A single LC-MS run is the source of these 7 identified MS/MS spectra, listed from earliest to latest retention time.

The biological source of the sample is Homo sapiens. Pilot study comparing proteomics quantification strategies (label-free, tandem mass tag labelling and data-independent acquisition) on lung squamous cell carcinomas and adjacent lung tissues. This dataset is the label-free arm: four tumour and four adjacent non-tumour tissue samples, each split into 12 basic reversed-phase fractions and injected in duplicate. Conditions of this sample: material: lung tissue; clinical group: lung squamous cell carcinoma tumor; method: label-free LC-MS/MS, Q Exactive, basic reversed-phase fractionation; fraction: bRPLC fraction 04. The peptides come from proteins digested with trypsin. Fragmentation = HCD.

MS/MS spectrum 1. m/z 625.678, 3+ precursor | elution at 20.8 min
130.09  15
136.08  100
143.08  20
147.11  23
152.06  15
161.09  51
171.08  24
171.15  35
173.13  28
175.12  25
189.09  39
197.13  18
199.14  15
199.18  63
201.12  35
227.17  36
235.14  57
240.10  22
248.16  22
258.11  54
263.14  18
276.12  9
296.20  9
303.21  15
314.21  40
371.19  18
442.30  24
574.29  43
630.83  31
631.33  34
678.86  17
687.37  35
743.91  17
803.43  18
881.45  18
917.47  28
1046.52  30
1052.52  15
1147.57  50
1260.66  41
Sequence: TSSLLILTENENEKRK [confident, 99%]
Fragment annotation:
  199.18 LL-CO internal
  258.11 b3-H2O+
  161.09 a2+
  1147.57 y9+
  574.29 y9++
  1260.66 y10+
  314.21 SLL internal
  189.09 b2+
  227.17 LL internal
  201.12 SL internal
  687.37 y11++
  631.33 y10++ isotope
  630.83 y10++
  1046.52 y8+
  917.47 y7+
  173.13 SL-CO internal
  171.08 b2-H2O+
  147.11 y1+
  803.43 y6+
  371.19 b4-H2O+
  678.86 y11-NH3++
  743.91 y12++
  130.09 y1-NH3+
  303.21 y2+
  296.20 SLL-H2O internal
  276.12 b3+

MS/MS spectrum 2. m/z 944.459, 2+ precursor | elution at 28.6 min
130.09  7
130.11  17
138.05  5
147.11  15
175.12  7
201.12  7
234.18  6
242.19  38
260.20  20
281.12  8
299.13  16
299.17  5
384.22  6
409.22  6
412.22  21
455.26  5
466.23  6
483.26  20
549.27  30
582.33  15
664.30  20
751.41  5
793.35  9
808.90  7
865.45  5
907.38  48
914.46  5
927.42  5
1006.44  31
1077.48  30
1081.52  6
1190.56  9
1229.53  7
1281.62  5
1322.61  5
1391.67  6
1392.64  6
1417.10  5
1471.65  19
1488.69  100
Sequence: [+43.0058]-DLKPSNLAVNEDC[+57.0215]ELK [confident, 99%]
Fragment annotation:
  1488.69 y13+
  907.38 y7+
  242.19 y2-H2O+
  1006.44 y8+
  549.27 y4+
  1077.48 y9+
  412.22 PSNL internal
  260.20 y2+
  483.26 PSNLA internal
  664.30 y5+
  1471.65 y13-NH3+
  299.13 PSN internal
  582.33 PSNLAV internal
  147.11 y1+
  1190.56 y10+
  793.35 y6+
  281.12 PSN-H2O internal
  130.09 y1-NH3+
  808.90 y14++
  865.45 y15++
  1322.61 b12-NH3+
  299.17 NLA internal

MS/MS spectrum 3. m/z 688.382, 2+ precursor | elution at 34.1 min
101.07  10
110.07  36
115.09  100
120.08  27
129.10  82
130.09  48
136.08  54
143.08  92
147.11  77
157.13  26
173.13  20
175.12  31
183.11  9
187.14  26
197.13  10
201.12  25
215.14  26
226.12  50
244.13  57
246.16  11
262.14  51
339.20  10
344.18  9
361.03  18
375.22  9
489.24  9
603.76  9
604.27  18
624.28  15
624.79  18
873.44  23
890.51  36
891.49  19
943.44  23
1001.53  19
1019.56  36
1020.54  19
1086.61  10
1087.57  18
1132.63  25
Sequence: [+43.0058]-VTLEYRPVIDK [confident, 99%]
Fragment annotation:
  115.09 a1+
  143.08 b1+
  129.10 y1-H2O+
  147.11 y1+
  244.13 b2+
  136.08 Y immonium
  262.14 y2+
  226.12 b2-H2O+
  130.09 y1-NH3+
  1019.56 y8+
  890.51 y7+
  215.14 TL internal
  187.14 TL-CO internal
  1132.63 y9+
  1001.53 b8+
  339.20 b3-H2O+
  197.13 PV internal
  375.22 y3+
  344.18 TLE internal

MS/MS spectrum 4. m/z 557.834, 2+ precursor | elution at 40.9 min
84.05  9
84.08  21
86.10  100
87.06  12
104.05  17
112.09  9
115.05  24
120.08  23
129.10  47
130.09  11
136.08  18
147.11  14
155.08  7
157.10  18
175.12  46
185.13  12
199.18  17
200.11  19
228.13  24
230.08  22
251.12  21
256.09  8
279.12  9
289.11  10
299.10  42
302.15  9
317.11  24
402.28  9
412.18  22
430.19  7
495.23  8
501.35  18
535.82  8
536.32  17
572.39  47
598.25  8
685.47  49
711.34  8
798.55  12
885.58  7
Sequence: [+43.0058]-ADSLLAVVKR [confident, 99%]
Fragment annotation:
  86.10 L/I immonium
  685.47 y6+
  572.39 y5+
  175.12 y1+
  299.10 b3-H2O+
  115.05 b1+
  317.11 b3+
  230.08 b2+
  412.18 b4-H2O+
  84.08 K-NH3 immonium
  501.35 y4+
  87.06 a1+
  798.55 y7+
  185.13 LA internal
  289.11 a3+
  402.28 y3+
  112.09 R-NH3 immonium
  430.19 b4+

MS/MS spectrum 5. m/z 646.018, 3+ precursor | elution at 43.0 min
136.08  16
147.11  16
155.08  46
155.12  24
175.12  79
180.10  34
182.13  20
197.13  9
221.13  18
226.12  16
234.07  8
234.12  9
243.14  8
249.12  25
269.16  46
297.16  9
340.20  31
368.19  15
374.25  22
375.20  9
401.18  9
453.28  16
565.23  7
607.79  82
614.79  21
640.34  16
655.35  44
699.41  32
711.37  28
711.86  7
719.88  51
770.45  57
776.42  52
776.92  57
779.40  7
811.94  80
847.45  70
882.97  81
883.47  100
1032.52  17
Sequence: [+43.0058]-KAAALEFLNRFEEAKR [confident, 99%]
Fragment annotation:
  883.47 y15++ isotope
  882.97 y15++
  811.94 y13++
  175.12 y1+
  847.45 y14++
  776.42 y12++
  719.88 y11++
  655.35 y10++
  374.25 y3+
  1032.52 y8-NH3+
  226.12 b2-NH3+
  640.34 p-NH3+++
  368.19 b4-NH3+
  297.16 b3-NH3+
  375.20 FLN internal
  243.14 b2+
  779.40 y6+

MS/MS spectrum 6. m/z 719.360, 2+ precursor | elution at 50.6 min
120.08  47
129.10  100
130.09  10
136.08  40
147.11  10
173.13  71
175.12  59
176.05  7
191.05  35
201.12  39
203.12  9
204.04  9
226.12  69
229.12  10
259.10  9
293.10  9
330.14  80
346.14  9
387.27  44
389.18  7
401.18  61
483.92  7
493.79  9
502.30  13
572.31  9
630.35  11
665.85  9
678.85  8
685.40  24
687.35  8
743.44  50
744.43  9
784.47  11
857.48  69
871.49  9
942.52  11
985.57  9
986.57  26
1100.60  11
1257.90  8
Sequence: [+43.0058]-M[+15.9949]FDKNLQDLVR [confident, 99%]
Fragment annotation:
  857.48 y7+
  175.12 y1+
  743.44 y6+
  120.08 F immonium
  387.27 y3+
  191.05 b1+
  502.30 y4+
  1100.60 y9+
  630.35 y5+

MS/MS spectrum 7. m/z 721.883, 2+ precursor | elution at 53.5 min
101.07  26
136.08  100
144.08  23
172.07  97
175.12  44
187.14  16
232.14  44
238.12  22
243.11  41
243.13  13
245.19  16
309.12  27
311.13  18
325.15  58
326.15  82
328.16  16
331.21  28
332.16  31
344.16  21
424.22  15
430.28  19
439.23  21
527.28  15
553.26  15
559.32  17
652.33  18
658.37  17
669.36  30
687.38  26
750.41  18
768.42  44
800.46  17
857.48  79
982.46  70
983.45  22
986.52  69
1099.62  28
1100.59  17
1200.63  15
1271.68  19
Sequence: [+43.0058]-QATLEGLQEVVGR [confident, 99%]
Fragment annotation:
  172.07 b1+
  326.15 b3-H2O+
  857.48 y8+
  986.52 y9+
  175.12 y1+
  232.14 y2+
  243.11 b2+
  1099.62 y10+
  331.21 y3+
  101.07 Q immonium
  687.38 y6+
  144.08 a1+
  344.16 b3+
  439.23 b4-H2O+
  430.28 y4+
  800.46 y7+
  559.32 y5+
  243.13 LE internal